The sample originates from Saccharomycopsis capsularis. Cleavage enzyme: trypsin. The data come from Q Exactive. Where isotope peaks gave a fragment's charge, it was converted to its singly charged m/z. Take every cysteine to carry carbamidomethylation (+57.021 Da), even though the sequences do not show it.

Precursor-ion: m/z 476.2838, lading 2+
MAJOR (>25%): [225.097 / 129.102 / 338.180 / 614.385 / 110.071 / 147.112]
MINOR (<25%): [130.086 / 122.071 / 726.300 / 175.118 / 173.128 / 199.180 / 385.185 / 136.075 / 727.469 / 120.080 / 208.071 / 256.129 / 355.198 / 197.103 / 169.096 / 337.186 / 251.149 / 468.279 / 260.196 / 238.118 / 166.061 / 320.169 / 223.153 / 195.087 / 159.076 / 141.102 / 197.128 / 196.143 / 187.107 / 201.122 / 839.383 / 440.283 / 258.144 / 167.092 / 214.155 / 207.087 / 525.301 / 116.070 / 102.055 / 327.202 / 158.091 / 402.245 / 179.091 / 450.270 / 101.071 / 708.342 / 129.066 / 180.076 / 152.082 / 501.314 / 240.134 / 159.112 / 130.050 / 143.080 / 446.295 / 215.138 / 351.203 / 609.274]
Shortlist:
#1 SHLPASVLK | 0.99
Chemical formula: C43H74N12O12; Backbone bonds with an ion: 5 of 8; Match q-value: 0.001; Protein: Succinate dehydrogenase [ubiquinone] flavoprotein subunit, mitochondrial (DASC09_063460, A0AAV5QX09); Neutral mass: 950.553 Da; Specificity: one end was not made by the enzyme
Assignments: 147.112 = y1, 260.196 = y2, 446.295 = y4, 614.385 = y6, 727.469 = y7, 225.097 = b2, 338.180 = b3, 129.102 = y1-H2O, 130.086 = y1-NH3, 215.138 = y4-NH3^2+, 207.087 = b2-H2O, 320.169 = b3-H2O, 197.103 = a2, 141.102 = int PA-CO, 159.076 = int AS, 159.112 = int SV-CO, 169.096 = int PA, 187.107 = int SV, 223.153 = int HL-CO, 238.118 = int PAS-H2O, 240.134 = int ASV-H2O, 251.149 = int HL, 256.129 = int PAS, 258.144 = int ASV, 355.198 = int PASV, 468.279 = int PASVL, 110.071 = imm H